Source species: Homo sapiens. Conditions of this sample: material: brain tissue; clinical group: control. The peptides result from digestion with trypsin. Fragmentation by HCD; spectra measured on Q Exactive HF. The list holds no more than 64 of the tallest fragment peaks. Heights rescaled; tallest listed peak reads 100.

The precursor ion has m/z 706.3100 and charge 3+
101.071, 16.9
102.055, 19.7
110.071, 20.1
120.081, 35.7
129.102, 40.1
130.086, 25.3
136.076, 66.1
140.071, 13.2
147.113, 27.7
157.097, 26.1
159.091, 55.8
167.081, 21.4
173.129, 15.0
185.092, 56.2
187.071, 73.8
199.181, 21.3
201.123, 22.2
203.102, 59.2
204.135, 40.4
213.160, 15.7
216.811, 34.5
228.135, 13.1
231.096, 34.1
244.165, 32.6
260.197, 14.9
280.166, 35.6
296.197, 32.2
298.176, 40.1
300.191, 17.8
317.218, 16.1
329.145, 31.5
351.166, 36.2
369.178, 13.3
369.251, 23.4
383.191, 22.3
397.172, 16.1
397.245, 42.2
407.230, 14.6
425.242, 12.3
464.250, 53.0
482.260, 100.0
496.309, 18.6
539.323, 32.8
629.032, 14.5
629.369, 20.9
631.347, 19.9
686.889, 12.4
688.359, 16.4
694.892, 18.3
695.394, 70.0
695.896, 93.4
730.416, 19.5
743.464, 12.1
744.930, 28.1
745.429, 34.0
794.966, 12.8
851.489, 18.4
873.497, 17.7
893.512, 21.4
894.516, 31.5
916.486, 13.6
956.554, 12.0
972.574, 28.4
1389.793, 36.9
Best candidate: TTEEDAGSYSC[+57.0215]WVENAIGK
P(correct): 90%
Monoisotopic mass: 2115.9055 Da | Explained intensity: 25% | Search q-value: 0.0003 | Neutral mass: 2115.908 Da | Order not fixed by the main ion series: E3-C11, E14-A16
Peak annotations:
ion	m/z
y(1)	147.113
y(2)	204.135
y(3)	317.218
y(6)	631.347
y(7)	730.416
y(8)	916.486
b(2)	203.102
y(1)-H2O	129.102
y(1)-NH3	130.086
y(3)-NH3	300.191
b(2)-H2O	185.092
E immonium	102.055
Y immonium	136.076
W immonium	159.091